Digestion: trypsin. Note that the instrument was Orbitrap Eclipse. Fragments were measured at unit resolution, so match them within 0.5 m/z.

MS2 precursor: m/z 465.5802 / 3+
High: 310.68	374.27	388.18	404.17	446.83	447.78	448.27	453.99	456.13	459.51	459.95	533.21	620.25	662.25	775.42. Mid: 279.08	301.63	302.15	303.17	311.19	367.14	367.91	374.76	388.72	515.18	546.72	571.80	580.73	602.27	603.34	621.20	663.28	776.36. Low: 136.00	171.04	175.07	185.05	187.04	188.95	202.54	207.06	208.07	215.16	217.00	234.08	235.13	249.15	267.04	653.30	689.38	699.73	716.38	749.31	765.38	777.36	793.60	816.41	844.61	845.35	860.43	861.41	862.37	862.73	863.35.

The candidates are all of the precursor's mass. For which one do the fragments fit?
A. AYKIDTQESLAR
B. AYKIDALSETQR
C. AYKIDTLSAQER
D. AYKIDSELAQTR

Answer: B (AYKIDALSETQR). Matching b and y ions: 5 for A, 17 for B, 8 for C and 7 for D.

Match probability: 0.99
Assigned peaks:
mz,ion
136.00,immonium Y
175.07,y1
202.54,y3²⁺
207.06,a2
217.00,b2-H2O
235.13,b2
267.04,y4²⁺
303.17,y2
310.68,y5²⁺
367.14,y6²⁺
388.18,b7²⁺
404.17,y3
459.51,precursor-H2O³⁺
515.18,y4-H2O
533.21,y4
546.72,b10²⁺
571.80,y10-H2O²⁺
580.73,y10²⁺
620.25,y5
621.20,y5 isotope
653.30,y11-H2O²⁺
662.25,y11²⁺ or b6
716.38,y6-NH3
775.42,b7
776.36,b7 isotope
862.37,b8